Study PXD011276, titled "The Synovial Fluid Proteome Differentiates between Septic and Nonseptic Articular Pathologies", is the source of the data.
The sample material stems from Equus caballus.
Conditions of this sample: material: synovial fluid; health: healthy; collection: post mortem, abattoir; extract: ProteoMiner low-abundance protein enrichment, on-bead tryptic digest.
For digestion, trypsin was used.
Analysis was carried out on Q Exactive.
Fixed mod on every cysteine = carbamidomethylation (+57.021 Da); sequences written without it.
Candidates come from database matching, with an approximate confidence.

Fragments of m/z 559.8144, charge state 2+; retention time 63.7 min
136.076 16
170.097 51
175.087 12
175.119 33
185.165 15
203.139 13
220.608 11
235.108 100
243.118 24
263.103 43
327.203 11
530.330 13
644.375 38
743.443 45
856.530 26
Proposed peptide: DFLVNLLER
Probability correct: 0.99
Modified residues: none
Calculated monoisotopic mass: 1117.6132 Da
Intensity explained: 69%
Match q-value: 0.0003
Source protein: Collagen alpha-3(VI) chain (COL6A3, A0A5F5PTP6)
Residues: 369-377
Organism: Equus caballus
Precursor neutral mass: 1117.614 Da
Order not fixed by the main ion series: D1-F2, L6-E8
Explained peaks: 235.108 (a2); 743.443 (y6); 263.103 (b2); 644.375 (y5); 175.119 (y1); 856.530 (y7); 530.330 (y4); 327.203 (int LVN)